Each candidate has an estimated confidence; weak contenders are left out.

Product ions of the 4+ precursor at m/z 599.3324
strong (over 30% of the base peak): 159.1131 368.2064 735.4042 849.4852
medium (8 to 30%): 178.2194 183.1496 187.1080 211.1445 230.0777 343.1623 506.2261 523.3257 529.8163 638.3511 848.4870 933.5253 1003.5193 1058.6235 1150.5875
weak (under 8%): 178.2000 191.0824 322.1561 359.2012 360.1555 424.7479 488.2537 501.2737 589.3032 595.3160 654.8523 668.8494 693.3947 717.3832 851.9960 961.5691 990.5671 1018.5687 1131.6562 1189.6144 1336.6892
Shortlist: {"SVNDLYIQKQFPILPDFKTK": "confident, 99%"}
Chemical formula: C113H176N26O31
Precursor mass error: +0.4 ppm
Intensity explained: 79%
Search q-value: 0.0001
Source protein: Heparin cofactor 2 (SERPIND1, F6XIG8)
Location: 220-239
Organism: Macaca mulatta
Neutral mass: 2393.300 Da
Residues whose order the peaks leave open: S1-V2, N3-L5, I7-Q10, F17-K20
Peak labels: {"735.4042": "y6", "159.1131": "a2", "368.2064": "y6(2+)", "1058.6235": "y9", "848.4870": "y7", "187.1080": "b2", "343.1623": "internal NDL", "523.3257": "y4", "230.0777": "internal ND", "529.8163": "y9(2+)", "183.1496": "internal PI-28", "211.1445": "internal PI", "933.5253": "y15(2+)", "638.3511": "y5", "506.2261": "internal NDLY", "1336.6892": "b11", "488.2537": "internal PDFK", "595.3160": "b10(2+)", "717.3832": "b12(2+)", "961.5691": "y8", "851.9960": "y14(2+)", "668.8494": "b11(2+)", "424.7479": "y7(2+)", "360.1555": "internal PDF", "1189.6144": "b10", "359.2012": "y6-18(2+)"}

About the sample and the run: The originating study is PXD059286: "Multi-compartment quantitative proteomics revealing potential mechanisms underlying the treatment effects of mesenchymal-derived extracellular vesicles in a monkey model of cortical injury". organism=Macaca mulatta. The sample: material: depleted plasma; health: cortical injury of primary motor cortex; time: 14 days after injury (before second infusion). The enzyme used for digestion was trypsin. Fragmentation was carried out by HCD, with Orbitrap Fusion Lumos as the instrument.